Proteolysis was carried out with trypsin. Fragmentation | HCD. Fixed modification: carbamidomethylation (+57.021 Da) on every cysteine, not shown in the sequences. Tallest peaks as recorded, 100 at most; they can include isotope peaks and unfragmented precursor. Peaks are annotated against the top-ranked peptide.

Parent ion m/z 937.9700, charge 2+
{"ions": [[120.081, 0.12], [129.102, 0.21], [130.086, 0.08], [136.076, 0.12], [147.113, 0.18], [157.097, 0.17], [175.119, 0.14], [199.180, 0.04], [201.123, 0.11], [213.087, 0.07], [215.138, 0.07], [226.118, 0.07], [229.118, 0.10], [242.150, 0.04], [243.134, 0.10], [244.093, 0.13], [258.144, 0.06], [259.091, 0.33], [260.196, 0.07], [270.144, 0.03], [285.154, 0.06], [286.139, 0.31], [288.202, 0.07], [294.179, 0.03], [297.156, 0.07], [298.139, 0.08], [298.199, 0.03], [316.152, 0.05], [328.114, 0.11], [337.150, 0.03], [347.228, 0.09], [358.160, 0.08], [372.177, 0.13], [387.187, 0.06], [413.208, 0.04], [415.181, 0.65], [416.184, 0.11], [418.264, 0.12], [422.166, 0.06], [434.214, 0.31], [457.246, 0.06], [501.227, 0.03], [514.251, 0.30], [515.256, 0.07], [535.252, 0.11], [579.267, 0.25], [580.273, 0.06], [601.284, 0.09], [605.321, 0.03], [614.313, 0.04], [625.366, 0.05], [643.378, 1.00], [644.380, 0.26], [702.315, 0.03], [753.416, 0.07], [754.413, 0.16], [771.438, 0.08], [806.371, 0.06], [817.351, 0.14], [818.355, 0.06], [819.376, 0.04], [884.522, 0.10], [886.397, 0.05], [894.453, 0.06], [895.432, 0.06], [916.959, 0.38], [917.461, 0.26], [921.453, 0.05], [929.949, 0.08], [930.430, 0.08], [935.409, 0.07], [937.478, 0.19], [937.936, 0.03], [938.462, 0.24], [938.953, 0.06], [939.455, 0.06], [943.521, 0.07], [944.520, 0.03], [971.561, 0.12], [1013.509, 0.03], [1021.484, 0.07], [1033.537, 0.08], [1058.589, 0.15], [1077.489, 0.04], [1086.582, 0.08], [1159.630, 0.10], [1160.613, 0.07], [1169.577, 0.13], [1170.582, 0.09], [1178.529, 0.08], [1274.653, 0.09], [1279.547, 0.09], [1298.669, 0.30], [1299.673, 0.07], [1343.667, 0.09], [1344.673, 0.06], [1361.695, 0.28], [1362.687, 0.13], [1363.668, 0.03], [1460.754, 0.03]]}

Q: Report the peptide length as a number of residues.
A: Length: 17 residues.

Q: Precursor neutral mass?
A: M = (m/z − 1.00728) × 2 = 1873.925 Da.

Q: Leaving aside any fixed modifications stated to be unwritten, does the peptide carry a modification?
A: Yes; carbamylation on the N-terminus.

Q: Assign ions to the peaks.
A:
m/z 129.102: a1
m/z 130.086: y1-NH3
m/z 147.113: y1
m/z 157.097: b1
m/z 201.123: int. SL
m/z 226.118: int. QP
m/z 229.118: int. EV
m/z 242.150: int. LQ
m/z 258.144: a2
m/z 259.091: int. EE
m/z 260.196: y2
m/z 286.139: b2
m/z 297.156: int. PQA
m/z 298.139: int. EVS-H2O
m/z 316.152: int. EVS
m/z 347.228: y3
m/z 358.160: int. EEV
m/z 387.187: a3
m/z 415.181: b3
m/z 416.184: b3 M+1
m/z 418.264: y4
m/z 514.251: b4
m/z 515.256: b4 M+1
m/z 601.284: b5
m/z 625.366: y6-H2O
m/z 643.378: y6
m/z 644.380: y6 M+1
m/z 753.416: y7-H2O
m/z 754.413: y7-NH3
m/z 771.438: y7
m/z 817.351: b7
m/z 818.355: b7 M+1
m/z 884.522: y8
m/z 971.561: y9
m/z 1058.589: y10
m/z 1159.630: y11
m/z 1274.653: y12
m/z 1343.667: y13-H2O
m/z 1344.673: y13-H2O M+1
m/z 1361.695: y13
m/z 1460.754: y14

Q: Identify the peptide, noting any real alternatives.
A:
- [+43.0058]-IEEVSDTSSLQPQASLK [secure]